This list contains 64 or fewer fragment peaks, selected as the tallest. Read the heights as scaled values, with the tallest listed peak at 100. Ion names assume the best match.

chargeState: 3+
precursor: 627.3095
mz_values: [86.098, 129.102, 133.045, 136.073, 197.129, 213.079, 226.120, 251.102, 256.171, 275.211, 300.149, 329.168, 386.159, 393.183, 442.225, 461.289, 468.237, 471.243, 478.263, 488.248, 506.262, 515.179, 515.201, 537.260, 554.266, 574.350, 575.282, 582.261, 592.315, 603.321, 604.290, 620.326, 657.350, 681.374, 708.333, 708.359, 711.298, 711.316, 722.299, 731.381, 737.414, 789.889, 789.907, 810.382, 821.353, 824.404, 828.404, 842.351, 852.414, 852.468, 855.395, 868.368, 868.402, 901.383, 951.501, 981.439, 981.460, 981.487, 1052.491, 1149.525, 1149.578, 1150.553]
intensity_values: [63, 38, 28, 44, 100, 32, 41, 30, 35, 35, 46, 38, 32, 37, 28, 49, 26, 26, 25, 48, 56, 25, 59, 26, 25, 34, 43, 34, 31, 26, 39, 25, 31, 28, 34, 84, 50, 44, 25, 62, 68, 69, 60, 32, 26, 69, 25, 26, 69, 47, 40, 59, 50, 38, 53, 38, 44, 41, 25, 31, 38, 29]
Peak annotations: 708.359 y6+, 868.402 y7+ +C[+57.0215], 981.460 y8+ +I, 1052.491 y9+ +A, 1149.578 y10+ +P, 575.282 y10++, 393.183 b3+ +QTY, 506.262 b4+ +L, 603.321 b5+ +P, 731.381 b6+ +Q, 129.102 y1-H2O+, 478.263 y4-H2O+, 488.248 b4-H2O+, 86.098 immonium L/I, 133.045 immonium C(cam), 136.073 immonium Y
Peptide: QTYLPQPAIC[+57.0215]PDSVYK
Confidence in the match: secure
Runners-up: none in contention
Elemental formula: C85H130N20O26S | Calculated monoisotopic mass: 1878.9186 Da | Precursor mass error: -6.3 ppm | Intensity explained: 28% | Bond coverage: 8 of 15 | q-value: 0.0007 | Protein match: Discoidin domain-containing receptor 2 (DDR2, Q16832) | Protein positions: 811-826

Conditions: Taxon: Homo sapiens. Tryptic digest of 4 µg cell lysate injected directly on a 2 m, 100 µm i.d. monolithic silica C18 capillary column; 8 h gradient at 500 nL/min; TripleTOF 5600; UniProt search, 1% FDR. The enzyme used for digestion was trypsin. The instrument in this experiment was TripleTOF 5600.